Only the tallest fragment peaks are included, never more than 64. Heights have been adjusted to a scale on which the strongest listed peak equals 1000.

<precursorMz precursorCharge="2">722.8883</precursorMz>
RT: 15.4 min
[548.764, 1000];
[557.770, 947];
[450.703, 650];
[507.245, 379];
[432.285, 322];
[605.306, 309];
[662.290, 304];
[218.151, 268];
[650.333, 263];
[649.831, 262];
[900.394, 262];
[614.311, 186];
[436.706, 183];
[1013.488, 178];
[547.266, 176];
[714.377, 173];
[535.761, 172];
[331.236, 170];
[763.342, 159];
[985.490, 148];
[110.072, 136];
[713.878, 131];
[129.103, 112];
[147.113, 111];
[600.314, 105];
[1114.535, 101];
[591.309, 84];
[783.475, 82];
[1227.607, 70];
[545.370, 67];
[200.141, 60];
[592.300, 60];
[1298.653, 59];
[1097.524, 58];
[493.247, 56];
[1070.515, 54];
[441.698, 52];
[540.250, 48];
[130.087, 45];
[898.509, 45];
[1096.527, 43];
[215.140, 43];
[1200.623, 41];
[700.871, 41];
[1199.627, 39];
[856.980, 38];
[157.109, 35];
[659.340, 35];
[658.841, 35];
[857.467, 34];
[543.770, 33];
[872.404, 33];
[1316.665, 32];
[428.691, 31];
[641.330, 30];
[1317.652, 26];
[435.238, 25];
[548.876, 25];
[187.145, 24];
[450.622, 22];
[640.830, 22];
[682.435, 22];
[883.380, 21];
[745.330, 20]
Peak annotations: 147.113 [y(1)] | 218.151 [y(2)] | 331.236 [y(3)] | 432.285 [y(4)] | 545.370 [y(5)] | 682.435 [y(6)] | 783.475 [y(7)] | 898.509 [y(8)] | 547.266 [b(4)] | 662.290 [b(5)] | 763.342 [b(6)] | 900.394 [b(7)] | 450.703 [b(7)++] | 1013.488 [b(8)] | 507.245 [b(8)++] | 1114.535 [b(9)] | 557.770 [b(9)++] | 1227.607 [b(10)] | 614.311 [b(10)++] | 1298.653 [b(11)] | 649.831 [b(11)++] | 129.103 [y(1)-H2O] | 130.087 [y(1)-NH3] | 200.141 [y(2)-H2O] | 745.330 [b(6)-H2O] | 883.380 [b(7)-NH3] | 441.698 [b(7)-H2O++] | 1096.527 [b(9)-H2O] | 548.764 [b(9)-H2O++] | 605.306 [b(10)-H2O++] | 640.830 [b(11)-H2O++] | 872.404 [a(7)] | 985.490 [a(8)] | 1199.627 [a(10)] | 713.878 [precursor-H2O++] | 714.377 [precursor-NH3++] | 187.145 [int. IT-CO] | 215.140 [int. IT] | 110.072 [immonium H] | 641.330 [b(11)-H2O++ M+1] | 650.333 [b(11)++ M+1] | 1097.524 [b(9)-H2O M+1] | 1200.623 [a(10) M+1]
Assignment: RFQDDTHITIAK (highly likely, 90%)
PTMs: none; Theoretical neutral mass: 1443.7470 Da; Share of listed intensity explained: 87%; Bond coverage: 8 of 11; Source protein: Carbon monoxide dehydrogenase (SAMN02745219_00985, A0A1M6DNM0); Position in protein: 473-484; Measured neutral mass: 1443.762 Da; Order taken from the database: R1-D4

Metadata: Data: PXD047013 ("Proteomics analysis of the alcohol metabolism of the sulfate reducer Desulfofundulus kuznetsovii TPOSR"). The sample was sourced from Desulfofundulus sp. TPOSR. The sample: strain: TPOSR (DSM 110707); genome: GCF_011393055.1; material: cells; treatment: lactate (20 mM) as electron donor; time: mid-exponential phase. The proteins were cleaved with trypsin. Acquisition details: instrument Orbitrap Exploris 480, fragmentation HCD.